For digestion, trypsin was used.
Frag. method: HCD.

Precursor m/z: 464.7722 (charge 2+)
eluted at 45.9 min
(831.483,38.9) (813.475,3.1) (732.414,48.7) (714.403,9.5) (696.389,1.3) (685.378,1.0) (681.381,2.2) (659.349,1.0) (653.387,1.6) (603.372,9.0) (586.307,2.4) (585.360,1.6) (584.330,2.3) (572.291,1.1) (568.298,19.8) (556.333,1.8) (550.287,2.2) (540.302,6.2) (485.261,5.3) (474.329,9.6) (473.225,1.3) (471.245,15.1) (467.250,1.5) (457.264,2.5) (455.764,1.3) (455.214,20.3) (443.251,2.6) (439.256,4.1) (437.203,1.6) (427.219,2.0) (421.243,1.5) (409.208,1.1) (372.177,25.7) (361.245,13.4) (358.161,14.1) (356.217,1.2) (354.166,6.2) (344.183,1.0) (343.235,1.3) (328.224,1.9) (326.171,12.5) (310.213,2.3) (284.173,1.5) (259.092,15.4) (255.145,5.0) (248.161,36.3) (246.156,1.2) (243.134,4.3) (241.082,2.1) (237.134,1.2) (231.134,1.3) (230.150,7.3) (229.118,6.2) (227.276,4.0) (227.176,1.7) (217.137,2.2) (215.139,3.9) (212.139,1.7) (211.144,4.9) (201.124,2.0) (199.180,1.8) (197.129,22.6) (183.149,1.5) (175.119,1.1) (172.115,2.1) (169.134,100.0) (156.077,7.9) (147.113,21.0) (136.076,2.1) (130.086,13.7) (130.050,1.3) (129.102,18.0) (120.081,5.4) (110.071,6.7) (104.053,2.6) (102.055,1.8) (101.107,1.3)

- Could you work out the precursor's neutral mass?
  Applying (m/z − 1.00728) × 2 yields 927.530 Da.

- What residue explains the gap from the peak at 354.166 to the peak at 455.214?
  A difference of 101.048 is observed; it matches threonine (T), residue mass 101.048.

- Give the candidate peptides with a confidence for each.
  [Gln->pyro-Glu]-QIETLITK 0.98

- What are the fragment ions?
  101.107: immonium K
102.055: immonium E
129.102: y(1)-H2O
130.086: y(1)-NH3
147.113: y(1)
197.129: a(2)
230.150: y(2)-H2O
231.134: y(2)-NH3
248.161: y(2)
310.213: internal TLI-H2O
326.171: a(3)
328.224: internal TLI
343.235: y(3)-H2O
344.183: internal IET
354.166: b(3)
361.245: y(3)
427.219: a(4)
437.203: b(4)-H2O
455.214: b(4)
455.764: parent-H2O++
457.264: internal IETL
474.329: y(4)
540.302: a(5)
550.287: b(5)-H2O
568.298: b(5)
653.387: a(6)
681.381: b(6)

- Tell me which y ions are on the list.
  y1, y2, y3 and y4.

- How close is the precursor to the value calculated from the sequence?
  The calculated m/z is 464.7711, so the error is +2.3 ppm.